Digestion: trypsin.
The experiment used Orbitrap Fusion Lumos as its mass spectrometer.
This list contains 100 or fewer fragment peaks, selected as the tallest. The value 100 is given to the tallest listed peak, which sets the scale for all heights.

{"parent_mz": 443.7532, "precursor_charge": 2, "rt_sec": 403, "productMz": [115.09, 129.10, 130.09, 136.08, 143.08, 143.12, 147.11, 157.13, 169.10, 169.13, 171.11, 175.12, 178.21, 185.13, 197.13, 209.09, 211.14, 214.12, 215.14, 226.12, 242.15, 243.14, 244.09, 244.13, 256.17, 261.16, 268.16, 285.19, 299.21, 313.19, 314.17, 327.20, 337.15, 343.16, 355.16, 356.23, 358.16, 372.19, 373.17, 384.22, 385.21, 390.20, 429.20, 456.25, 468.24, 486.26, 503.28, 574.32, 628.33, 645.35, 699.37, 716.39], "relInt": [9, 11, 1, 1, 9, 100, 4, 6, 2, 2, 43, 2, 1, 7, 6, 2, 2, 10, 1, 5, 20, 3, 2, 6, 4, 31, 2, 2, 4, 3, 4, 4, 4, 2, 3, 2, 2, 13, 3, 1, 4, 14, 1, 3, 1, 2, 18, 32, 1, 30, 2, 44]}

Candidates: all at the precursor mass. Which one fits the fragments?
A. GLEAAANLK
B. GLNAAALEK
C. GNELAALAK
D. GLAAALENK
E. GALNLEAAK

D, that is, GLAAALENK. b and y ions matched: 3 for A, 3 for B, 1 for C, 11 for D and 3 for E.

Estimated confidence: 99%
Peak assignments:
| m/z | ion |
|---|---|
| 115.09 | int AA-CO |
| 129.10 | y1-H2O+ |
| 130.09 | y1-NH3+ |
| 143.08 | int AA |
| 143.12 | a2+ |
| 147.11 | y1+ |
| 157.13 | int LA-CO |
| 171.11 | b2+ |
| 185.13 | int LA |
| 214.12 | int AAA |
| 215.14 | int LE-CO |
| 242.15 | b3+ |
| 243.14 | int LE |
| 244.09 | int EN |
| 244.13 | y2-NH3+ |
| 256.17 | int LAA |
| 261.16 | y2+ |
| 285.19 | a4+ |
| 313.19 | b4+ |
| 314.17 | int ALE |
| 327.20 | int LAAA |
| 356.23 | a5+ |
| 372.19 | y3-H2O+ |
| 373.17 | y3-NH3+ |
| 384.22 | b5+ |
| 385.21 | int AALE |
| 390.20 | y3+ |
| 486.26 | y4-NH3+ |
| 503.28 | y4+ |
| 574.32 | y5+ |
| 628.33 | y6-NH3+ |
| 645.35 | y6+ |
| 699.37 | y7-NH3+ |
| 716.39 | y7+ |